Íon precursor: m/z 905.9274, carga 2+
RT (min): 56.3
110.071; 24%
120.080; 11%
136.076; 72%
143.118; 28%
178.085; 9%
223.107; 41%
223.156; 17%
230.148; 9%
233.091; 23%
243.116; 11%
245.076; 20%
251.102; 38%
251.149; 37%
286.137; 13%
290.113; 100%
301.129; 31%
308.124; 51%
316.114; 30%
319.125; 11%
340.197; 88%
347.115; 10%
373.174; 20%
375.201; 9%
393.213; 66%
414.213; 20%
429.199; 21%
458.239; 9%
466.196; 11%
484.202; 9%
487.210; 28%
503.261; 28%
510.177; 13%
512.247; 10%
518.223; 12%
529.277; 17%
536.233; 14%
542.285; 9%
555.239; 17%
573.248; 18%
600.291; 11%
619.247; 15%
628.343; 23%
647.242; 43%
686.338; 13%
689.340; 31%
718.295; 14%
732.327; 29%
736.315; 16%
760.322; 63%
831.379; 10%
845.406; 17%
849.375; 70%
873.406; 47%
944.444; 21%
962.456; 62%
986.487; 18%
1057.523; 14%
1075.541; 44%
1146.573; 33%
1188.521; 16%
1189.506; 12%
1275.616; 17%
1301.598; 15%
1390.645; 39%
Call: YSGIDEALLC(cam)WYHIA (prob. 99%)
Modified residues: carbamidomethylation on C10
Formula: C84H119N19O24S
Theoretical neutral mass: 1809.8396 Da
Backbone bonds with an ion: 9 of 14
Precursor neutral mass: 1809.840 Da
Order not fixed by the main ion series: Y1-S2, L8-C10, H13-A15
What each peak is: [(110.071, "immonium H"), (136.076, "immonium Y"), (223.107, "a2"), (223.156, "int HI-CO"), (233.091, "b2-H2O"), (245.076, "int DE"), (251.102, "b2"), (251.149, "int HI"), (286.137, "int GID"), (290.113, "b3-H2O"), (301.129, "int YH"), (308.124, "b3"), (316.114, "int DEA"), (319.125, "int C(cam)W-CO"), (340.197, "y3"), (347.115, "int C(cam)W"), (373.174, "int SGID"), (414.213, "int YHI"), (429.199, "int IDEA"), (458.239, "int ALLC(cam)"), (487.210, "int WYH"), (503.261, "y4"), (510.177, "int C(cam)WY"), (518.223, "b5-H2O"), (536.233, "b5"), (600.291, "int WYHI"), (647.242, "int C(cam)WYH"), (689.340, "y5"), (736.315, "b7"), (831.379, "b8-H2O"), (1075.541, "y8"), (1146.573, "y9"), (1275.616, "y10"), (1390.645, "y11")]

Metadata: Experimental condition: run type: standard; material: synthetic tryptic peptide pool. Mass spectrometer Orbitrap Fusion ETD, fragmentation HCD. Origin: chemical peptide synthesis.